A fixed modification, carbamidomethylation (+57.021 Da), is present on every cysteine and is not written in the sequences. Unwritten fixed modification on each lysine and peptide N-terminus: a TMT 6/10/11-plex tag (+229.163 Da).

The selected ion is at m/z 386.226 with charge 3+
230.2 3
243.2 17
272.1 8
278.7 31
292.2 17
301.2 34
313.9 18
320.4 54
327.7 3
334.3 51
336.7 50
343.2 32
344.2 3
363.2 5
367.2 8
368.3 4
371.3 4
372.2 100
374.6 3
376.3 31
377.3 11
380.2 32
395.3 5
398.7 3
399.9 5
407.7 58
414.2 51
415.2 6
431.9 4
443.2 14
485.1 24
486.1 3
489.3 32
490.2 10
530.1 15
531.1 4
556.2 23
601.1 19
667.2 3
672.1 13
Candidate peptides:
1. AQTAAAAAPR: 0.98
Formula: C46[13C]4H86N15[15N]O15
Matched intensity: 68%
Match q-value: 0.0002
Ion assignments:
mz,ion
272.1,y2
343.2,y3
414.2,y4
485.1,y5
243.2,y5^2+
556.2,y6
278.7,y6^2+
313.9,y7^2+
530.1,b3
601.1,b4
672.1,b5
336.7,b5^2+
372.2,b6^2+
407.7,b7^2+
443.2,b8^2+
301.2,b1 or b4^2+
380.2,prec-18^3+
415.2,y4 isotope
486.1,y5 isotope
531.1,b3 isotope

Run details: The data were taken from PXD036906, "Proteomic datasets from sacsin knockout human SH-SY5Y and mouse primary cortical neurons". The material is from Mus musculus. The protease used was trypsin. The experiment used CID for fragmentation. Expect fragment mass errors of up to 0.5 m/z.